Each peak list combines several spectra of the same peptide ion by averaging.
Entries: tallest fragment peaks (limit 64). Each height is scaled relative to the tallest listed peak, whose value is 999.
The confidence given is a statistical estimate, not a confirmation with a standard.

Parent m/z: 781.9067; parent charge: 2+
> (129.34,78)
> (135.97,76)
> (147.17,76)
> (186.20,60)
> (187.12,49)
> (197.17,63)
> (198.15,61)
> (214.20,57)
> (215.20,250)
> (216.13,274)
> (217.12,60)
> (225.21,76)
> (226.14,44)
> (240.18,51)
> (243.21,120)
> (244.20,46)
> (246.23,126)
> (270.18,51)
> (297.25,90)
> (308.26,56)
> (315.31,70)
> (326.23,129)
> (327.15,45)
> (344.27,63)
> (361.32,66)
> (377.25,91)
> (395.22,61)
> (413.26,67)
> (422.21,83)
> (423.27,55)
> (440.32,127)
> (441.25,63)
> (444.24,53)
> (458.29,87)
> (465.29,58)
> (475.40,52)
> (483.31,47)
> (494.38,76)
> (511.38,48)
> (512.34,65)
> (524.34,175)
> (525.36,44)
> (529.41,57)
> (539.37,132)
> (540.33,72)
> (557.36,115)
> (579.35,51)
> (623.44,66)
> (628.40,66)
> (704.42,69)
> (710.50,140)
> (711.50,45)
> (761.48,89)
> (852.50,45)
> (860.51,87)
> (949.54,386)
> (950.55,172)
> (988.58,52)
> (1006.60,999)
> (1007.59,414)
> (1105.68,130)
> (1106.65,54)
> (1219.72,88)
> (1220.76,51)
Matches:
#1 ELTNVGPAASVYDVK [0.99]
Modifications: none | Share of listed intensity explained: 62% | Bonds covered: 12 of 14 | Residues whose order the peaks leave open: E1-L2
Assigned peaks: 147.17 [y1]; 215.20 [a2]; 225.21 [b2-H2O]; 243.21 [b2]; 246.23 [y2]; 326.23 [b3-H2O]; 361.32 [y3]; 440.32 [b4-H2O]; 458.29 [b4]; 475.40 [y9++]; 524.34 [y4]; 525.36 [y4 isotope]; 529.41 [a5]; 539.37 [b5-H2O]; 557.36 [b5]; 623.44 [y5]; 710.50 [y6]; 852.50 [y8]; 949.54 [y9]; 950.55 [y9 isotope]; 988.58 [y10-H2O]; 1006.60 [y10]; 1007.59 [y10 isotope]; 1105.68 [y11]; 1106.65 [y11 isotope]; 1219.72 [y12]; 1220.76 [y12 isotope]

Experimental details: The sample under study is from Zea mays. Fragmentation method: HCD. MS2 resolution: low (0.5 m/z tolerance).